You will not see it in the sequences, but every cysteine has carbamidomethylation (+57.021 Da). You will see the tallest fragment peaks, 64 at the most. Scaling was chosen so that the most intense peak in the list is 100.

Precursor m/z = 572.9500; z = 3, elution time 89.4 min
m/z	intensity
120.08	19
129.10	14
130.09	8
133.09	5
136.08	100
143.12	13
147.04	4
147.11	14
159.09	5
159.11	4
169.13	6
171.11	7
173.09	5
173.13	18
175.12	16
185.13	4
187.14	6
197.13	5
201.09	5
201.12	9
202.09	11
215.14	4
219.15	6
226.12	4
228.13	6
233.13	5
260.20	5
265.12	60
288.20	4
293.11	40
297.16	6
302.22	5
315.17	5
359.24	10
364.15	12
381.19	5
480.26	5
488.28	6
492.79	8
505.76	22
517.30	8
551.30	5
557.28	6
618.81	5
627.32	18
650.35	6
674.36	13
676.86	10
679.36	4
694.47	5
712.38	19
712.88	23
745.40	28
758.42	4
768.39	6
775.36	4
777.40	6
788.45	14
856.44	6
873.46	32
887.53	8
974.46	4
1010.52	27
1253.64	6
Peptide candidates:
* YEAVGSVHQAWEAIR picked at isotope +1 - fairly confident
Mods: none
Chemical formula: C77H114N22O23
Monoisotopic mass: 1714.8427 Da
Backbone bonds with an ion: 11 of 14
Annotation:
mz,ion
136.08,imm(Y)
143.12,int AV-CO
159.09,imm(W)
171.11,int AV
173.09,int EA-CO
175.12,y1
185.13,int AI
201.09,int EA
228.13,int AVG
265.12,a2
288.20,y2
293.11,b2
315.17,int AVGS
359.24,y3
364.15,b3
381.19,int GSVH
488.28,y4
505.76,y8++
618.81,y11-NH3++
627.32,y11++
674.36,y5
676.86,y12++
712.38,y13++
712.88,y13++ isotope
745.40,y6
768.39,y14-NH3++
856.44,y7-NH3
873.46,y7
1010.52,y8
1253.64,y11

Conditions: The sample comes from Homo sapiens. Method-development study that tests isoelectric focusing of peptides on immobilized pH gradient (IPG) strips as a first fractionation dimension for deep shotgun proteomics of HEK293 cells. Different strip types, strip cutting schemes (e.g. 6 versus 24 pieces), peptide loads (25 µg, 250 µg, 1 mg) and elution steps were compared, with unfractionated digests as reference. The proteins had been digested by trypsin. The fragments were produced by HCD.